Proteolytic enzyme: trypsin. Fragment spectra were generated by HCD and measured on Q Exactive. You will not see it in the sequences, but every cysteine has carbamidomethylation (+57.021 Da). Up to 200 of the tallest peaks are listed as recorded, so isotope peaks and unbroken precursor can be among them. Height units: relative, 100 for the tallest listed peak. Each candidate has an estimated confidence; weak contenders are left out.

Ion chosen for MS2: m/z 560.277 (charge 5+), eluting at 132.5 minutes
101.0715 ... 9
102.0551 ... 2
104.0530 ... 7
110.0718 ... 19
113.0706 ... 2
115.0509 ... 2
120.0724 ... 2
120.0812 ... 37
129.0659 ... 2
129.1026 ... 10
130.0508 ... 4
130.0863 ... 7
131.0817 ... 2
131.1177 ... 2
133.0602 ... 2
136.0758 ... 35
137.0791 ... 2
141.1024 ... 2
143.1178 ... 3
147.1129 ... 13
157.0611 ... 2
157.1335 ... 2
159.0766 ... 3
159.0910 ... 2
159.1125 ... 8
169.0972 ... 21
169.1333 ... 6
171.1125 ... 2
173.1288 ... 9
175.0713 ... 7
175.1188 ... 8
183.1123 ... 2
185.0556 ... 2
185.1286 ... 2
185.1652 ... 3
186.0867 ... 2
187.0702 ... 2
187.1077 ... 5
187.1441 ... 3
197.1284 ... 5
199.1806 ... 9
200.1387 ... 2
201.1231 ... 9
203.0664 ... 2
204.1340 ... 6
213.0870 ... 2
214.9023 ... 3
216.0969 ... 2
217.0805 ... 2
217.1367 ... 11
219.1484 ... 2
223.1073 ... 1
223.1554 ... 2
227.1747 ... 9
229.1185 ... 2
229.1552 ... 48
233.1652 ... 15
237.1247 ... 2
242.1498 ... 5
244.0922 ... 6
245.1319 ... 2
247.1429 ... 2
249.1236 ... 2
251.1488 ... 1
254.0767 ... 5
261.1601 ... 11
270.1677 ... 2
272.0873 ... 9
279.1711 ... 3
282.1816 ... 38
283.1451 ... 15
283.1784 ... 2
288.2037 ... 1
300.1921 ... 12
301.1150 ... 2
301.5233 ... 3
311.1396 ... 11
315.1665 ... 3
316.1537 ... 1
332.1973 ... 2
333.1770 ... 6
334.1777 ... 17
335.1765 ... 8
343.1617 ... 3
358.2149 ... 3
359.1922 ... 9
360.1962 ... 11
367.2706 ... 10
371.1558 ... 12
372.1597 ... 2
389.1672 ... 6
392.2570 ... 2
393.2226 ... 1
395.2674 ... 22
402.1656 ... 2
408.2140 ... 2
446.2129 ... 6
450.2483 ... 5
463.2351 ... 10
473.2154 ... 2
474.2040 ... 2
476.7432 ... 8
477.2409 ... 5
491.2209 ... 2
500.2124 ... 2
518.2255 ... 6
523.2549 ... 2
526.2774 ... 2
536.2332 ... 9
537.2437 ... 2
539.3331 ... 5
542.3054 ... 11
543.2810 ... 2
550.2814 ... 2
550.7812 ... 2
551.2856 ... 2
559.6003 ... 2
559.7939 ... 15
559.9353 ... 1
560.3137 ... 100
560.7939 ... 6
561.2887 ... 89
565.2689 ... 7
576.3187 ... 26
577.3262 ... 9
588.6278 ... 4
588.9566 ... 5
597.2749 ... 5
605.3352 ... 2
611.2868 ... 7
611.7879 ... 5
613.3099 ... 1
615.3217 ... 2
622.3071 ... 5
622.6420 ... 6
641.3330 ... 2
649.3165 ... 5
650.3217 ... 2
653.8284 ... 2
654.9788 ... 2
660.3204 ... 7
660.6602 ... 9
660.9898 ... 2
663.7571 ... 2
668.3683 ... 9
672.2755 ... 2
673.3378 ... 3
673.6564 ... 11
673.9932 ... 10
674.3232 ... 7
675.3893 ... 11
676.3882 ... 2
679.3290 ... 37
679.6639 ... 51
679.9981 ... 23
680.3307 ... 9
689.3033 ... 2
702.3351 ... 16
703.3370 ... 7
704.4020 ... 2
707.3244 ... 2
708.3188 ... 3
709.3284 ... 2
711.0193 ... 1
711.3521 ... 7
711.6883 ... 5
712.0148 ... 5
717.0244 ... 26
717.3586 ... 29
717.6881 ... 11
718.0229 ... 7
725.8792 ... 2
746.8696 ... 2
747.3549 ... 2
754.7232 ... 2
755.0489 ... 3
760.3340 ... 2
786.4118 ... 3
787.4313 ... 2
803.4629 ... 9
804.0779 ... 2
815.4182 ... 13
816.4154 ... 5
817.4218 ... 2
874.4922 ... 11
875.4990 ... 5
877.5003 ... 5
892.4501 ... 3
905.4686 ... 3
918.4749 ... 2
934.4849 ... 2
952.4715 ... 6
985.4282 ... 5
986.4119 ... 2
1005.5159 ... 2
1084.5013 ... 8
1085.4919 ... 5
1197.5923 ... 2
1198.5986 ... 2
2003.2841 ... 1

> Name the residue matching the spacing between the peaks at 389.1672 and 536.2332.
The gap equals 147.0660 and corresponds to phenylalanine (F), which has a residue mass of 147.0684.

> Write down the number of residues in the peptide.
The peptide has 25 residues.

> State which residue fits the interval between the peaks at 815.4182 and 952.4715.
The interval measures 137.0533 and matches histidine (H), residue mass 137.0589.

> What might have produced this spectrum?
1) DSSVFILGNTDRPDASAVHLHDFQR: probable

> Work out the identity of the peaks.
imm Q = 101.0715 | imm H = 110.0718 | imm F = 120.0812 | a2 = 175.0713 | y1 = 175.1188 | b2-H2O = 185.0556 | b2 = 203.0664 | b3-H2O = 272.0873 | y4²⁺ = 283.1451 | int. SVF = 334.1777 | y5-NH3²⁺ = 343.1617 | b4-H2O = 371.1558 | b4-H2O isotope = 372.1597 | b4 = 389.1672 | y6²⁺ = 408.2140 | y3 = 450.2483 | y7²⁺ = 476.7432 | y7²⁺ isotope = 477.2409 | b5-H2O = 518.2255 | y8²⁺ = 526.2774 | b5 = 536.2332 | y14³⁺ = 550.2814 | y4 = 565.2689 | y15³⁺ = 588.6278 | y15³⁺ isotope = 588.9566 | y16³⁺ = 622.3071 | y16³⁺ isotope = 622.6420 | b6 = 649.3165 | b6 isotope = 650.3217 | y17³⁺ = 660.3204 | y17³⁺ isotope = 660.6602 | y17³⁺ 2nd isotope = 660.9898 | y18³⁺ = 679.3290 | y18³⁺ isotope = 679.6639 | y18³⁺ 2nd isotope = 679.9981 | y18³⁺ 3rd isotope = 680.3307 | y5 = 702.3351 | y5 isotope = 703.3370 | y19³⁺ = 717.0244 | y19³⁺ isotope = 717.3586 | y19³⁺ 2nd isotope = 717.6881 | y19³⁺ 3rd isotope = 718.0229 | y13²⁺ = 746.8696 | y20³⁺ = 754.7232 | y6 = 815.4182 | y6 isotope = 816.4154 | y6 2nd isotope = 817.4218 | y7 = 952.4715

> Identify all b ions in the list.
b2, b4, b5 and b6.

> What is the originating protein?
1-phosphatidylinositol 4,5-bisphosphate phosphodiesterase gamma (PLCG2, A0A8V0XNI4, Gallus gallus), residues 277 to 301; number of other genes with the same peptide: 4.

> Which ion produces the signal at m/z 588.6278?
The ion y15³⁺ gives the peak at m/z 588.6278; it corresponds to the last 15 residues (DRPDASAVHLHDFQR), charge 3+.